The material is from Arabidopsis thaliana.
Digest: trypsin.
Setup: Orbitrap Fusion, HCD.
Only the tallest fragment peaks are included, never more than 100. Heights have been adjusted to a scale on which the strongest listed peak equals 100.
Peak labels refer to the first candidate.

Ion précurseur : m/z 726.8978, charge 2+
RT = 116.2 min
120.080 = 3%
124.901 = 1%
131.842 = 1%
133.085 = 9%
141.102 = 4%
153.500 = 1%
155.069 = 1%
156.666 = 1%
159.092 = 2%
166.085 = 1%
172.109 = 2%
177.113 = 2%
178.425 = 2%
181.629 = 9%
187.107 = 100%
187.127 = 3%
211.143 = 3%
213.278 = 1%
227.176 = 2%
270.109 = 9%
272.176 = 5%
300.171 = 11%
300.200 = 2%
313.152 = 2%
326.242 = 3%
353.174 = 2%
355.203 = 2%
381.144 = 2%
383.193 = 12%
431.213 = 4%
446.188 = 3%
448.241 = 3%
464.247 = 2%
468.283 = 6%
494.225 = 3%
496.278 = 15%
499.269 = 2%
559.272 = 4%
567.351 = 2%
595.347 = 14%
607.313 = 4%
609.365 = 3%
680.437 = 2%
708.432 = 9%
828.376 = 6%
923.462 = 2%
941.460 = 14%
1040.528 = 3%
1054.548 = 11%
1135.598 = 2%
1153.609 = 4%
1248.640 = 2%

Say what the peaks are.
187.11 = y2 +PA, 300.17 = b2 +IW, 431.21 = b3 +M, 559.27 = b4 +Q, 828.38 = b7 +PGD, 941.46 = b8 +L, 1054.55 = b9 +I, 1153.61 = b10 +V, 1135.60 = b10-H2O, 272.18 = a2, 211.14 = internal LP, 227.18 = internal LI, 270.11 = internal PGD, 326.24 = internal LIV, 383.19 = internal PGDL, 446.19 = internal WMQ, 496.28 = internal PGDLI, 595.35 = internal PGDLIV, 159.09 = imm W

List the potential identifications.
1. IWMQPGDLIVLPA (prob. 99%)

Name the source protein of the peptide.
Acireductone dioxygenase 4 (ARD4, Q8H185), residues 118 to 130 (shared; other genes: 3).

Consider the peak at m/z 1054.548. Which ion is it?
For m/z 1054.548, the assignment is b9: the first 9 residues (IWMQPGDLI), charge 1+.

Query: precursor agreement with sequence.
The calculated m/z equals 726.8996; accordingly, the error equals -2.5 ppm.

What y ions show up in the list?
y2.